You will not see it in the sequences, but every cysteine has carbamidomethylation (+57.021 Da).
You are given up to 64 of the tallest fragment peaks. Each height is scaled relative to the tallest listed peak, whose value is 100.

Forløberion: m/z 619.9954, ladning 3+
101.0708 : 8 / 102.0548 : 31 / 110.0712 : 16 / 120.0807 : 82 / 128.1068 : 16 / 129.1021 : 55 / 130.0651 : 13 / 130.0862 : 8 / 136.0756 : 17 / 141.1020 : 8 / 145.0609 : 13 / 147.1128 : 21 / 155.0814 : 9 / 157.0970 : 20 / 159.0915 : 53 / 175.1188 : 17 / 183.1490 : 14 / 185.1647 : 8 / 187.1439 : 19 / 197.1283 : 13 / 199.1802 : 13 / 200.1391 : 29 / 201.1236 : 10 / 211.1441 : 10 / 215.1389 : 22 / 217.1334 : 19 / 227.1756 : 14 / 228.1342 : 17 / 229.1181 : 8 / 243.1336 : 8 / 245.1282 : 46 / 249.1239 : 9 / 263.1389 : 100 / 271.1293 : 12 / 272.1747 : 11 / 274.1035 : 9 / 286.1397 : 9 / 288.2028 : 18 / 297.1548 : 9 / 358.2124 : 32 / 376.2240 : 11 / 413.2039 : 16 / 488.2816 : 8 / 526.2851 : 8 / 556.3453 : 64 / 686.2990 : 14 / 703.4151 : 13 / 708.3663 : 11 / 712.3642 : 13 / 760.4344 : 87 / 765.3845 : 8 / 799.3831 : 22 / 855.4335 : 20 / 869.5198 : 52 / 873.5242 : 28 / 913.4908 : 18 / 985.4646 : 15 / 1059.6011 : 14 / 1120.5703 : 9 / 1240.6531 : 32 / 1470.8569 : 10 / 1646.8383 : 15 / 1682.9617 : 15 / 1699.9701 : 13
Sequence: SGEPSEVLWIGFPAQLK (near certain)
Modifications: none | Molecular formula: C87H132N20O25 | Precursor mass error: -1.5 ppm | Intensity explained: 43% | Backbone bonds with an ion: 9 of 16 | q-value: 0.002
Identified fragments:
  101.0708 imm. Q
  102.0548 imm. E
  120.0807 imm. F
  129.1021 y1-H2O+
  130.0862 y1-NH3+
  145.0609 b2+
  147.1128 y1+
  159.0915 imm. W
  274.1035 b3+
  297.1548 int PAQ
  413.2039 int PSEV
  526.2851 int PSEVL
  556.3453 y5+
  686.2990 b7+
  703.4151 y6+
  712.3642 int PSEVLW
  760.4344 y7+
  799.3831 b8+
  873.5242 y8+
  985.4646 b9+
  1059.6011 y9+

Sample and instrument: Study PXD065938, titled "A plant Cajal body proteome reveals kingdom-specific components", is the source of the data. The sample comes from Nicotiana benthamiana. The protease used was trypsin. Peaks come from MaxQuant's processed lists, in which most multiply charged fragments are given as 1+.